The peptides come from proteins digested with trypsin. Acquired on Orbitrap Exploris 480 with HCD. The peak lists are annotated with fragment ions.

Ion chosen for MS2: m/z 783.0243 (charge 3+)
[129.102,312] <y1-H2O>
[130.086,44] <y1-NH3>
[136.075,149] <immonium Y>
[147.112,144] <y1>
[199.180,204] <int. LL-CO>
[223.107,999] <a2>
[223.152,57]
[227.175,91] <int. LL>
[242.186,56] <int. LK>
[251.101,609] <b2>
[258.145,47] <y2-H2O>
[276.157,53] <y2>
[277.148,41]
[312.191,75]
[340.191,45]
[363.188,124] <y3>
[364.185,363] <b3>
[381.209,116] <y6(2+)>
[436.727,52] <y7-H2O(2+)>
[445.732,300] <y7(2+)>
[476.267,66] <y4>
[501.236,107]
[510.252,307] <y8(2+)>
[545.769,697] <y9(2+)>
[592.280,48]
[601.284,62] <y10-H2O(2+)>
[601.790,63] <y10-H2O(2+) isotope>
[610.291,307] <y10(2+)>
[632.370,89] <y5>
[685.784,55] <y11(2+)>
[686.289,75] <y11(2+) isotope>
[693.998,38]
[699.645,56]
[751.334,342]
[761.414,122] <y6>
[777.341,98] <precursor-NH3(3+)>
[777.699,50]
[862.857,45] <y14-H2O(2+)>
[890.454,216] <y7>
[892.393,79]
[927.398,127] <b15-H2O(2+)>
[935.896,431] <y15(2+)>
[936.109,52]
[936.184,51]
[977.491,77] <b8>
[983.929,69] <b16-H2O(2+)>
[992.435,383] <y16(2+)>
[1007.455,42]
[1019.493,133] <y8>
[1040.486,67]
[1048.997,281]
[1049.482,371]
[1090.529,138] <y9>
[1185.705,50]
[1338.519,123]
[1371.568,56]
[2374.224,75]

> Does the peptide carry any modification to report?
Yes. To be listed: trioxidation on C9.

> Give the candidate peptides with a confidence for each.
SYLLKNEEC[+47.9847]EAEEERLSEK (90%)

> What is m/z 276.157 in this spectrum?
The ion at m/z 276.157 is y2, corresponding to the last 2 residues (EK), charge 1+.

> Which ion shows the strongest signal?
Ion: a2. m/z: 223.107. Corresponds to the first 2 residues (SY), charge 1+, minus CO.

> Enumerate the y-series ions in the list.
y1, y2, y3, y4, y5, y6, y7, y8, y9, y10, y11, y15 and y16.